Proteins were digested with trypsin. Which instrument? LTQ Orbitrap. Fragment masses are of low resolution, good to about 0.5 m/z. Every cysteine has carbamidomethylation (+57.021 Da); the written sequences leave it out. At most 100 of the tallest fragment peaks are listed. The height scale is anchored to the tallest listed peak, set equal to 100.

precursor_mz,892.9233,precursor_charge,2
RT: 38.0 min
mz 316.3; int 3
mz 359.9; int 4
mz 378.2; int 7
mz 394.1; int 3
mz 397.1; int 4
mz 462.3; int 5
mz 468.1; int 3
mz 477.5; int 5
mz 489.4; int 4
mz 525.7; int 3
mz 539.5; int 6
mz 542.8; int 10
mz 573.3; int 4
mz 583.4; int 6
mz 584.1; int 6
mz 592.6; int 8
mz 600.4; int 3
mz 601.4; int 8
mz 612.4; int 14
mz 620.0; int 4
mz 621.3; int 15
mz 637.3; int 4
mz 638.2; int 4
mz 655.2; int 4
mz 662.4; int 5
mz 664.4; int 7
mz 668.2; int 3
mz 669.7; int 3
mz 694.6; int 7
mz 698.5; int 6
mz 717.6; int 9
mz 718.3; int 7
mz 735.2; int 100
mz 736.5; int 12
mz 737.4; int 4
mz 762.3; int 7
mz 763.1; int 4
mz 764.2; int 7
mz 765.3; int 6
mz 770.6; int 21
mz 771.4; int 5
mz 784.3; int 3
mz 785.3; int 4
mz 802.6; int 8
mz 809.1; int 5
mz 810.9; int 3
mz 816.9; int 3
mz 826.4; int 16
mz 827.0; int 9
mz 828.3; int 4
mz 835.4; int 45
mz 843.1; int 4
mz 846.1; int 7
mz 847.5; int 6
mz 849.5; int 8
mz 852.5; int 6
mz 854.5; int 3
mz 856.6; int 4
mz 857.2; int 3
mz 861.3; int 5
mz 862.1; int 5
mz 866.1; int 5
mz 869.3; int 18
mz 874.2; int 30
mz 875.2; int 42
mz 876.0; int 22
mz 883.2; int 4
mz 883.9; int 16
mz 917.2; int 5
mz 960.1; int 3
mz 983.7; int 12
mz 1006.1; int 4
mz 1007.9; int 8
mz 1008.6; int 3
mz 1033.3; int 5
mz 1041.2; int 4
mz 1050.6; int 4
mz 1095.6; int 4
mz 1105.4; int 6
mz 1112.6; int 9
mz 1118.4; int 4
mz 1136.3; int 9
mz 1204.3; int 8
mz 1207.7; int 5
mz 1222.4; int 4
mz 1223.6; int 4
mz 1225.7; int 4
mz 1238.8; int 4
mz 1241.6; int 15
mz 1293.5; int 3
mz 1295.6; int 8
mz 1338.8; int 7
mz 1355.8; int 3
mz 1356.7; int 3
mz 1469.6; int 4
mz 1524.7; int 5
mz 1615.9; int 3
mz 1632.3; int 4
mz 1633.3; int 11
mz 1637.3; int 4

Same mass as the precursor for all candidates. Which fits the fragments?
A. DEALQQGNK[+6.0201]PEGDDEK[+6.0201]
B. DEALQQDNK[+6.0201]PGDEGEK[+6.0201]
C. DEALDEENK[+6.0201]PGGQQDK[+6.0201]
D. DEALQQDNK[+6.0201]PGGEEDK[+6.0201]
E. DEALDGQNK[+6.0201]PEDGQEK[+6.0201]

Candidate C, DEALDEENK[+6.0201]PGGQQDK[+6.0201]. Matched ions (b and y): 13 for A, 13 for B, 18 for C, 14 for D and 14 for E.

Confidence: very high, 99%
Fragment ions: 638.2: y6; 735.2: y7; 869.3: y8; 983.7: y9; 1112.6: y10; 1241.6: y11; 1356.7: y12; 1469.6: y13; 835.4: y15(2+); 316.3: b3; 802.6: b7; 1050.6: b9; 1204.3: b11; 378.2: y3-H2O; 718.3: y7-NH3; 852.5: y8-NH3; 1223.6: y11-H2O; 612.4: y11-H2O(2+); 826.4: y15-H2O(2+); 655.2: b6-H2O; 784.3: b7-H2O; 1033.3: b9-NH3; 621.3: y11(2+) or y6-NH3; 883.9: prec-H2O(2+)